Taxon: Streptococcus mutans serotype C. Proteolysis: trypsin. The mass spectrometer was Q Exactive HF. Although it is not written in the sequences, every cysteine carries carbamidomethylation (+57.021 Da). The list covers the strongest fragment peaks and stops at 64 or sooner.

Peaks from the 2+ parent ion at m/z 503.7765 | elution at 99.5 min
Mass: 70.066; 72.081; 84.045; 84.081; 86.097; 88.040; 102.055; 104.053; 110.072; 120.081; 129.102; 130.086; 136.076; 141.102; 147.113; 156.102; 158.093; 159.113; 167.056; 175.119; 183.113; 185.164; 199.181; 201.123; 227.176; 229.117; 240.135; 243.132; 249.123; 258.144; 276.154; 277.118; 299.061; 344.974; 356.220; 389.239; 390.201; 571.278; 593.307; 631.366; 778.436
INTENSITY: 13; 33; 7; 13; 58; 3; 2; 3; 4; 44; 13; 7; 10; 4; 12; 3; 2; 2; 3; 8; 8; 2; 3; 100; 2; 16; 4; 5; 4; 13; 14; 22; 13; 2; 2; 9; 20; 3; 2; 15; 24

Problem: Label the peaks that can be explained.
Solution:
ion	m/z
E-H2O immonium	84.045
K-NH3 immonium	84.081
L/I immonium	86.097
a(1)	88.040
E immonium	102.055
F immonium	120.081
y(1)-H2O	129.102
y(1)-NH3	130.086
y(1)	147.113
internal LI-CO	199.181
a(2)	201.123
internal LI	227.176
b(2)	229.117
internal EL	243.132
internal FE-CO	249.123
y(2)-H2O	258.144
y(2)	276.154
internal FE	277.118
internal ELI	356.220
y(3)	389.239
internal LFE	390.201
y(5)	631.366
y(6)	778.436

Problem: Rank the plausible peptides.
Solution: DLFELIEK - near certain, 99%

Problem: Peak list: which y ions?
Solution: y1, y2, y3, y5 and y6.

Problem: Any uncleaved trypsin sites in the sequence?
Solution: Zero missed sites.

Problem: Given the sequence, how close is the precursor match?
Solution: Calc. m/z 503.7764, error +0.2 ppm.

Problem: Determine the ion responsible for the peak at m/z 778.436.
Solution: The ion at m/z 778.436 is y(6), corresponding to the last 6 residues (FELIEK), charge 1+.